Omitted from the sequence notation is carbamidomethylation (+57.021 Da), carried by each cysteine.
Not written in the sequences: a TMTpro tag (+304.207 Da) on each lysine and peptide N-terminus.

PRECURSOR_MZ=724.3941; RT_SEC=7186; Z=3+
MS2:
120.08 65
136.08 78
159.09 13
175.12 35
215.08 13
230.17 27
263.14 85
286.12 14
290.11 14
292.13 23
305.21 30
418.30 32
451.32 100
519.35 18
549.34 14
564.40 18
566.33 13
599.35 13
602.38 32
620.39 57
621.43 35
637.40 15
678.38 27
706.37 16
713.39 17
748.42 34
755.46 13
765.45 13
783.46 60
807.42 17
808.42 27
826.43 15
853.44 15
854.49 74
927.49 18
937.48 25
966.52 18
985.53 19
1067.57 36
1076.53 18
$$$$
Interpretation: FTEGSFLDGLYWK
Confidence: 90%
Elemental formula: C92[13C]14H153N17[15N]4O27
Precursor mass error: +0.4 ppm
Explained intensity: 33%
Source protein: Polycystin-2 (Pkd2, O35245)
Precursor neutral mass: 2170.160 Da
Residues the ladder does not order: F1-S5, F6-Y11
Peak annotations: 451.32 = y1, 637.40 = y2, 826.43 = b5, 1067.57 = y6-H2O, 808.42 = b5-H2O, 292.13 = int. GSF, 120.08 = immonium F, 136.08 = immonium Y, 159.09 = immonium W, 305.21 = whole tag

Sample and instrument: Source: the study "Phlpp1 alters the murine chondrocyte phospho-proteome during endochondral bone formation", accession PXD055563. Organism of origin: Mus musculus. Conditions of this sample: material: chondrocytes; extract: total protein (unenriched); fraction: 04. Digestion: trypsin. MS/MS acquired on Orbitrap Fusion Lumos.